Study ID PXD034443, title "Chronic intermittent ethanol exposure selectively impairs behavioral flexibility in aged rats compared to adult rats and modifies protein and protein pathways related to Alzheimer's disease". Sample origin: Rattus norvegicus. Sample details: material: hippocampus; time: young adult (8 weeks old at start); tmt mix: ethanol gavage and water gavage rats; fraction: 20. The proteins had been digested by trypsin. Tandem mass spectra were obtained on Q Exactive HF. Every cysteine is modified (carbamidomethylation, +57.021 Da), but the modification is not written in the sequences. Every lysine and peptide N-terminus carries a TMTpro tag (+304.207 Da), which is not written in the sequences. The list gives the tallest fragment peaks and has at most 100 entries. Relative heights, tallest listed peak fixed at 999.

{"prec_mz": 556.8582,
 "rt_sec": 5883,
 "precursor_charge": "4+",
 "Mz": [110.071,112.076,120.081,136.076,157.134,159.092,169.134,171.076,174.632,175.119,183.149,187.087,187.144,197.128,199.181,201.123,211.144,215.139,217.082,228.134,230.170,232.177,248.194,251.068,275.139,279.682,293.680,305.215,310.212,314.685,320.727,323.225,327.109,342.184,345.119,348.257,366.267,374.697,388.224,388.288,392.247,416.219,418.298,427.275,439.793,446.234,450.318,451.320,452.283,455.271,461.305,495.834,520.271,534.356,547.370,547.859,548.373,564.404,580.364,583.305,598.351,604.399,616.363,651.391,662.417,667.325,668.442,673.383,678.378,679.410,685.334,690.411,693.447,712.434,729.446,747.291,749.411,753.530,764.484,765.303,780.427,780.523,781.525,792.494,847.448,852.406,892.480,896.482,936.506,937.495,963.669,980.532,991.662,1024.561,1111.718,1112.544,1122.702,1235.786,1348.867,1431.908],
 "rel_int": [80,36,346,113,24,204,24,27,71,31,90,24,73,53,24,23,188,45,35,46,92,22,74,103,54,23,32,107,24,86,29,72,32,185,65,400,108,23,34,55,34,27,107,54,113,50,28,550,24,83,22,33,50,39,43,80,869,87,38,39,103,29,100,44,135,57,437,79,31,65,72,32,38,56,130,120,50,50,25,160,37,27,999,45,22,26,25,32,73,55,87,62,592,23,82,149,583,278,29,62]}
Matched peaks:
* 451.320 = y1
* 548.373 = y2
* 662.417 = y3
* 418.298 = b1
* 668.442 = b3
* 781.525 = b4
* 439.793 = b5^2+
* 991.662 = b6
* 1122.702 = b7
* 1235.786 = b8
* 1348.867 = b9
* 1431.908 = b10-H2O
* 753.530 = a4
* 963.669 = a6
* 183.149 = internal-IP-CO
* 187.144 = internal-LT-CO
* 197.128 = internal-LT-H2O
* 211.144 = internal-IP
* 215.139 = internal-LT
* 228.134 = internal-IN
* 342.184 = internal-PLM
* 455.271 = internal-IPLM
* 110.071 = imm H
* 305.215 = whole tag
Assignment: LHIIPLMLLTINPK
Assignment confidence: 0.99
PTMs: only the fixed ones
Specificity: one end was not made by the enzyme